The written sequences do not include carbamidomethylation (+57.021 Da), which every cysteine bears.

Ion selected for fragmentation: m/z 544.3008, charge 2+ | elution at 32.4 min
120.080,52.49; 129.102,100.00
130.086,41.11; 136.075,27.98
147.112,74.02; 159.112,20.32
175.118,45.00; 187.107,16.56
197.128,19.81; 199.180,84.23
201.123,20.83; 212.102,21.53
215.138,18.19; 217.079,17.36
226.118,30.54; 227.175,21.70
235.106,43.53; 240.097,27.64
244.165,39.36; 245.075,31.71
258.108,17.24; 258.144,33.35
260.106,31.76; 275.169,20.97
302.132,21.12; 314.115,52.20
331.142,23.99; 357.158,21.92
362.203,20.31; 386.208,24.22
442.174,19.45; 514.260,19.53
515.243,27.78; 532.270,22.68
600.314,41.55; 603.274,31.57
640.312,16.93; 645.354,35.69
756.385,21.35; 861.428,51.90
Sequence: LIEEQLTNK - high, 90%
Calculated monoisotopic mass: 1086.5921 Da
Error: -4.6 ppm
Bond coverage: 3 of 8
From protein: Protein FAM193A (Fam193a, Q8CGI1)
Residues: 168-176
Protein's organism: Mus musculus
Precursor neutral mass: 1086.587 Da
Peak annotations: 147.112 (y1) | 362.203 (y3) | 861.428 (y7) | 227.175 (b2) | 129.102 (y1-H2O) | 130.086 (y1-NH3) | 199.180 (a2)

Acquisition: Sample origin: Mus musculus. Sample details: material: male germ cells; fraction: fraction 1. The proteins had been digested by trypsin. Spectra were acquired by HCD fragmentation; the instrument was Q Exactive HF.